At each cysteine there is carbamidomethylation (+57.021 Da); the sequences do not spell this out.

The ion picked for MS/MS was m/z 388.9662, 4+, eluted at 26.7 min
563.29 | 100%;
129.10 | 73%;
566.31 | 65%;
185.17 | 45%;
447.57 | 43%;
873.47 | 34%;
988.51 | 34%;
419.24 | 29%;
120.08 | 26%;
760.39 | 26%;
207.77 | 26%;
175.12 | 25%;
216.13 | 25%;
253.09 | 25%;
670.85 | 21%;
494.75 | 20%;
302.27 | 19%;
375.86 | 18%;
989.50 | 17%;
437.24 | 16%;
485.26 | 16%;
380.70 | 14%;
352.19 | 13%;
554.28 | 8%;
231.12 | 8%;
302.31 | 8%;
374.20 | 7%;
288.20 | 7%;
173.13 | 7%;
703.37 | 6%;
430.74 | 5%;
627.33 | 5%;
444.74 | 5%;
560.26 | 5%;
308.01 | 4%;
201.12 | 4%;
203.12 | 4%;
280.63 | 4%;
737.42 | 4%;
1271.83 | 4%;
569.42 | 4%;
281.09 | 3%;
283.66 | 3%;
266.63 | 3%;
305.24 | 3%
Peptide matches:
#1 VISKHDLGHFMLR, probability 99%
Modifications: none
Molecular formula: C70H113N21O17S
Calculated mass: 1551.8344 Da
Explained intensity: 75%
Bond coverage: 12 of 12
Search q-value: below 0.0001
Protein's organism: Homo sapiens
Precursor neutral mass: 1551.836 Da
Fragment matches: 120.08 imm. F, 173.13 internal IS-CO, 175.12 y1, 185.17 a2, 201.12 internal IS, 216.13 internal SK, 253.09 internal HD, 283.66 y4++, 288.20 y2, 352.19 y5++, 375.86 y9+++, 380.70 y6++, 419.24 y3, 437.24 y7++, 447.57 y11+++, 485.26 y12+++, 494.75 y8++, 554.28 y9-H2O++, 563.29 y9++, 566.31 y4, 627.33 y10++, 670.85 y11++, 703.37 y5, 760.39 y6, 873.47 y7, 988.51 y8

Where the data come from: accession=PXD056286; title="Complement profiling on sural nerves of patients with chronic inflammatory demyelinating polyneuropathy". The sample was taken from Homo sapiens. Experimental condition: material: sural nerve. Protein digestion was performed with trypsin. Fragmentation was carried out by HCD, with Q Exactive HF as the instrument.